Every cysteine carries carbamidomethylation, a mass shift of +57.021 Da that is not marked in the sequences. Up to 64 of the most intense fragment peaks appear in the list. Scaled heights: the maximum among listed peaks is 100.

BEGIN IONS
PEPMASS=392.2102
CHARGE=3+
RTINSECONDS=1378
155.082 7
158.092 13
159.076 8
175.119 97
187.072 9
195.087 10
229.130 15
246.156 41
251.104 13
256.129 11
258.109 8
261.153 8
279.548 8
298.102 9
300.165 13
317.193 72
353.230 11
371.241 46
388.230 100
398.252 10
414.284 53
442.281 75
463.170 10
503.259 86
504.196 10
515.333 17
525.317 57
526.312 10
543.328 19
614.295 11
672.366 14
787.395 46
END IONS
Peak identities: {"175.119": "y1+", "246.156": "y2+", "317.193": "y3+", "388.230": "y4+", "503.259": "y5+", "371.241": "b3+", "442.281": "b4+", "543.328": "b5+", "672.366": "b6+", "787.395": "b7+", "158.092": "y1-NH3+", "229.130": "y2-NH3+", "300.165": "y3-NH3+", "614.295": "y6-H2O+", "353.230": "b3-H2O+", "525.317": "b5-H2O+", "414.284": "a4+", "515.333": "a5+", "159.076": "internal-DA-CO", "187.072": "internal-DA", "258.109": "internal-DAA"}
Assignment: RLTATEDAAAR (prob. 99%)
Modifications: none; Chemical formula: C47H83N17O18; Calculated mass: 1173.6102 Da; Error: -1.2 ppm; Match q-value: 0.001; Protein match: Major outer membrane lipoprotein (oprI, P11221); Position in protein: 30-40; Cleavage: one end was not made by the enzyme; Residues the ladder does not order: R1-T3

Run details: The sample analysed here came from Pseudomonas aeruginosa PAO1. Sample conditions: material: cells; medium: M9 minimal medium; time: 16 h (mid-log phase). Cleaved with trypsin. Which instrument? Q Exactive.